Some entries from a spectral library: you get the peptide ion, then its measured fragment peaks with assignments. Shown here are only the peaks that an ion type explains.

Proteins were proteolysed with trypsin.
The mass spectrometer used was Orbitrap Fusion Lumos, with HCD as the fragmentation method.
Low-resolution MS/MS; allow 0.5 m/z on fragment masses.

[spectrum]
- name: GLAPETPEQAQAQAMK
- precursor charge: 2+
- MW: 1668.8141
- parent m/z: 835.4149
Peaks
171.03   14 (b2+);
242.11   5 (b3+);
278.22   5 (y2+);
349.23   7 (y3+);
477.30   5 (y4+);
541.32   6 (a6+);
548.38   11 (y5+);
551.42   25 (b6-H2O+ or y10++);
569.31   4 (b6+);
593.04   9 (y11-H2O++);
601.93   20 (y11++);
676.41   10 (y6+);
706.04   18 (y13-H2O++);
715.03   30 (y13++);
747.44   16 (y7+);
748.47   4 (y7+ isotope);
750.61   8 (y14++);
875.51   11 (y8+);
876.47   5 (y8+ isotope);
1004.60   7 (y9+);
1084.53   5 (y10-NH3+);
1101.59   100 (y10+);
1102.62   44 (y10+ isotope);
1202.62   23 (y11+);
1203.62   11 (y11+ isotope);
1331.68   8 (y12+);
1332.57   5 (y12+ isotope);
1428.74   19 (y13+);
1429.76   12 (y13+ isotope)
Confidence: 0.99

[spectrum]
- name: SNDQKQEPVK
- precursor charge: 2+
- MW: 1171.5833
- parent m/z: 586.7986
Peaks
343.28   91 (y3+);
429.07   45 (y7++);
472.22   72 (y4+);
486.36   100 (y8++);
543.26   74 (y9++);
578.06   96 (prec-H2O++);
600.35   48 (y5+);
728.47   56 (y6+);
830.37   64 (b7+);
856.49   40 (y7+);
971.65   55 (y8+)
Confidence: 0.99

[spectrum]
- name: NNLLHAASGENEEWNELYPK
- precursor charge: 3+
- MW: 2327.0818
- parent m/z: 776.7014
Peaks
159.05   32 (immonium W);
201.03   23 (a2+);
226.13   20 (y2-H2O+);
229.09   28 (b2+);
244.15   100 (y2+);
342.18   24 (b3+);
407.26   62 (y3+);
626.06   19 (b12++);
635.35   21 (a6+);
649.36   20 (y5+);
663.42   36 (b6+);
734.47   24 (b7+);
763.42   27 (y6+);
821.38   36 (b8+);
949.64   63 (y7+);
950.55   45 (y7+ isotope);
1007.53   43 (b10+);
1008.44   19 (b10+ isotope);
1043.28   23 (b18++);
1121.69   19 (b11+);
1379.68   27 (b13+)
Confidence: 0.99